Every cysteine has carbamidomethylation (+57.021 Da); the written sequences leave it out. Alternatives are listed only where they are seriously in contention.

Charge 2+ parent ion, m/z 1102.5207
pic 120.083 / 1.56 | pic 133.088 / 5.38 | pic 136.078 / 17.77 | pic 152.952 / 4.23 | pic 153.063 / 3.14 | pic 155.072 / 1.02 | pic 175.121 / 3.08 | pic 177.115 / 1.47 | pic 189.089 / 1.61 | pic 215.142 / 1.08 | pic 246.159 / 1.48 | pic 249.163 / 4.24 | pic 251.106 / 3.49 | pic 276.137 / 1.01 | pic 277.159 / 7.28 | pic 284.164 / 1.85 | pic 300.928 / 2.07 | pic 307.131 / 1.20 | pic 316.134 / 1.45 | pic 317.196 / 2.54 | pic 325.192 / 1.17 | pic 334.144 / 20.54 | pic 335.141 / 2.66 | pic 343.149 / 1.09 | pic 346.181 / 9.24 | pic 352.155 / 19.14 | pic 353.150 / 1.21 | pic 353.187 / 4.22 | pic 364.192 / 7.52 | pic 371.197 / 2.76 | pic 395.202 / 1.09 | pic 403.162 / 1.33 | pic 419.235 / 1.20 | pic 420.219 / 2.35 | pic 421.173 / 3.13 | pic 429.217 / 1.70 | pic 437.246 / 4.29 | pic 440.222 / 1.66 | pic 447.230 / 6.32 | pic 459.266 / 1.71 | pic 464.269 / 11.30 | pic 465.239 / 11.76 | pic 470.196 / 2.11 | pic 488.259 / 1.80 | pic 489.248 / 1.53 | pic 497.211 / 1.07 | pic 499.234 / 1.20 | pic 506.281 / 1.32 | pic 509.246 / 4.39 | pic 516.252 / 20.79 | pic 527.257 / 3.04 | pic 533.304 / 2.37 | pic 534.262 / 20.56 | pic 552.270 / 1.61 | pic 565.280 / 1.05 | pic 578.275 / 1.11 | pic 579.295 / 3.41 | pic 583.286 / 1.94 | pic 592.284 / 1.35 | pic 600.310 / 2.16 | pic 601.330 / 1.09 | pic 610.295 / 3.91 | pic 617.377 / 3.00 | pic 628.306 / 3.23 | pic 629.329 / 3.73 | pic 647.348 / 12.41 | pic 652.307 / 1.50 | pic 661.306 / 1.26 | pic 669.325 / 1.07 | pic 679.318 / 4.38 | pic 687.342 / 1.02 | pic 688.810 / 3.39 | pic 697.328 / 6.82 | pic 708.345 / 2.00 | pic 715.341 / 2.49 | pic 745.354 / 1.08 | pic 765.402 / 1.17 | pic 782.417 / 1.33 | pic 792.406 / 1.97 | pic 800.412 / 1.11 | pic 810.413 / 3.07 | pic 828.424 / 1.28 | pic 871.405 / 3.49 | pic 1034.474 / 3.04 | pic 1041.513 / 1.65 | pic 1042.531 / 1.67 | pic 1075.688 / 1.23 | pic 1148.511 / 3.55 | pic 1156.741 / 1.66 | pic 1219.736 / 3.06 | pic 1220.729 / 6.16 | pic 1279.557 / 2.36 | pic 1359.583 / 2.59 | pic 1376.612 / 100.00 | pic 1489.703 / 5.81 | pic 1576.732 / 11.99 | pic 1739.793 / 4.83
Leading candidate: TSYLYSIPMNYYEDFAAR
Conf.: 0.99
Mods: none | Chemical formula: C102H142N22O31S | Monoisotopic mass: 2202.9932 Da | Error: +15.3 ppm | Matched intensity: 66% | Backbone bonds with an ion: 16 of 17 | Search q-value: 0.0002 | Protein's organism: Carnobacterium maltaromaticum | Neutral mass: 2203.027 Da | Order not fixed by the main ion series: T1-S2
Explained peaks: 120.083: imm F | 136.078: imm Y | 175.121: y1 | 189.089: b2 | 246.159: y2 | 249.163: int. YL-CO | 251.106: int. SY | 277.159: int. YL | 317.196: y3 | 334.144: b3-H2O | 343.149: int. PMN | 346.181: int. SYL-H2O | 352.155: b3 | 364.192: int. SYL | 437.246: a4 | 440.222: int. YLY | 447.230: b4-H2O | 464.269: y4 | 465.239: b4 | 527.257: int. SYLY | 579.295: y5 | 600.310: a5 | 610.295: b5-H2O | 628.306: b5 | 687.342: a6 | 688.810: y11++ | 697.328: b6-H2O | 708.345: y6 | 715.341: b6 | 745.354: y12++ | 810.413: b7-H2O | 828.424: b7 | 871.405: y7 | 1034.474: y8 | 1148.511: y9 | 1279.557: y10 | 1359.583: y11-NH3 | 1376.612: y11 | 1489.703: y12 | 1576.732: y13 | 1739.793: y14

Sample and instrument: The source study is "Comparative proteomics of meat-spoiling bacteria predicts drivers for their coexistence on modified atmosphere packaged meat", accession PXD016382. Recorded for this sample: material: bacterial cells; medium: meat simulation medium; time: exponential growth phase. Digestion was done with trypsin. The mass spectrometer used was Q Exactive HF-X, with HCD as the fragmentation method.